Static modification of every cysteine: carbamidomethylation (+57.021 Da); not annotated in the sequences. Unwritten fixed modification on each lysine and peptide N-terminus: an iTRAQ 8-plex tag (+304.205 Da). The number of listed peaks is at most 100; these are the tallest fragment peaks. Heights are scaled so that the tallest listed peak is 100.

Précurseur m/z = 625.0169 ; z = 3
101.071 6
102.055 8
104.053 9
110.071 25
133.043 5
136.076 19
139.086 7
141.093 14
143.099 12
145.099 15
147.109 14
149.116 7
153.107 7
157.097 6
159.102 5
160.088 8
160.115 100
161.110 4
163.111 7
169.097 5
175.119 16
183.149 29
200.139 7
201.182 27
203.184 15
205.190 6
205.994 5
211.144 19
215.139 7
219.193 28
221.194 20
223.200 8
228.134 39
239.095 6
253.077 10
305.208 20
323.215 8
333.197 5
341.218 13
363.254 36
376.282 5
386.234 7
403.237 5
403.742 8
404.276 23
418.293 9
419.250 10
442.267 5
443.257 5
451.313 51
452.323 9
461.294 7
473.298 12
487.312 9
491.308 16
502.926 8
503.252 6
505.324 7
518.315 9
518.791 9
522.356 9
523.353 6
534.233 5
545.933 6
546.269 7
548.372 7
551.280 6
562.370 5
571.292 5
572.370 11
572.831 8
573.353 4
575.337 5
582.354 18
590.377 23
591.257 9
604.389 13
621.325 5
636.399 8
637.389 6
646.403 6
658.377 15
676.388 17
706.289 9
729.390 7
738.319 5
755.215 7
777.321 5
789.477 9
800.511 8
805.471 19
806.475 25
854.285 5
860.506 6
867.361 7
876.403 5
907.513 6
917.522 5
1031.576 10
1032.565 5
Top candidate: NVGTIAGNLM(+15.99)MK
Estimated confidence: 90%
Next best: none in contention
Modified residues: oxidation on M10
Chemical formula: C66[13C]14H141N21[15N]2O23S2
Precursor error: -7.1 ppm
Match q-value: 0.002
Protein: Xanthine dehydrogenase (C7M84_013571, A0A3R7NW33)
Location: 338-349
Organism: Penaeus vannamei
Order not shown by the fragments: none
Fragment ions: 451.313 (y1+), 305.208 (intact tag), 582.354 (y2+), 676.388 (b4+), 658.377 (b4-H2O+), 1031.576 (b8+), 419.250 (b1+), 789.477 (b5+), 518.315 (b2+), 104.053 (M immonium), 729.390 (y3+), 860.506 (b6+), 917.522 (b7+), 575.337 (b3+)

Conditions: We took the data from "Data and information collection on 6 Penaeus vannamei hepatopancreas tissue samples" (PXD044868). Organism: Penaeus vannamei. The proteins underwent trypsin digestion. Instrument for these spectra: Q Exactive HF.